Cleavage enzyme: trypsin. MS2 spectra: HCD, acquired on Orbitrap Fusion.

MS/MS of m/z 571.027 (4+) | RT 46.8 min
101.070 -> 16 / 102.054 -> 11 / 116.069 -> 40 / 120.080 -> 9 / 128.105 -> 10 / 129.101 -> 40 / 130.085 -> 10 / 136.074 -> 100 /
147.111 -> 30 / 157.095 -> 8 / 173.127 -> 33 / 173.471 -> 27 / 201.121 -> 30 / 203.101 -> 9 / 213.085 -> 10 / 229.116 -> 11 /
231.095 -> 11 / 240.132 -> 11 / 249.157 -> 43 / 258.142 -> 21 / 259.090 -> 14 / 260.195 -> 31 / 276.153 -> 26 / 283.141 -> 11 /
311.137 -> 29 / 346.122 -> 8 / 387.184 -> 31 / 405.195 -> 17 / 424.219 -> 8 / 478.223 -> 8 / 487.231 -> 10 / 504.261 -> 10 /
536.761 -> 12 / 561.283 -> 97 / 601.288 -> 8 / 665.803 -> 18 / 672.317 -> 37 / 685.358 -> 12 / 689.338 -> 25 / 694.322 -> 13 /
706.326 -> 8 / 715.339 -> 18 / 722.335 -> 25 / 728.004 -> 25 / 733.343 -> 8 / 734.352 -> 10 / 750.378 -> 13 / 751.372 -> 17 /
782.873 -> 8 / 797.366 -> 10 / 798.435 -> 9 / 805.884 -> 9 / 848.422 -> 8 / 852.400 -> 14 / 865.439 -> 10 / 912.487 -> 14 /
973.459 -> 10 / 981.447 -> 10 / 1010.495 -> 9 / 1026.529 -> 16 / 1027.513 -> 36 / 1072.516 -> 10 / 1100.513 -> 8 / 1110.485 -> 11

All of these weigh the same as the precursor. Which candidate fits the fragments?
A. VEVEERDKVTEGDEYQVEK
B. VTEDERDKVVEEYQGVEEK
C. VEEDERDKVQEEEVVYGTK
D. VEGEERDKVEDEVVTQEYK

(B)
The number of matched b and y ions is 5 for A, 18 for B, 4 for C and 3 for D.

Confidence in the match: confident
Fragment ions:
| m/z | ion |
|---|---|
| 136.074 | imm Y |
| 561.283 | y5 |
| 129.101 | y1-H2O |
| 672.317 | y6-NH3 |
| 173.127 | a2 |
| 387.184 | y3-H2O |
| 201.121 | b2 |
| 147.111 | y1 |
| 276.153 | y2 |
| 689.338 | y6 |
| 728.004 | y18+++ |
| 258.142 | y2-H2O |
| 715.339 | b12++ |
| 405.195 | y3 |
| 101.070 | imm Q |
| 852.400 | y7 |
| 259.090 | internal EE |
| 694.322 | y17+++ |
| 536.761 | b9++ |
| 1110.485 | y9 |
| 231.095 | internal TE |
| 229.116 | internal VE |
| 102.054 | imm E |
| 981.447 | y8 |
| 973.459 | b8 |
| 1072.516 | b9 |
| 504.261 | y4 |
| 130.085 | y1-NH3 |
| 213.085 | internal TE-H2O |
| 487.231 | b8++ |
| 203.101 | y3++ |
| 157.095 | internal GV |
| 346.122 | internal TED |
| 478.223 | b8-H2O++ |
| 706.326 | b12-H2O++ |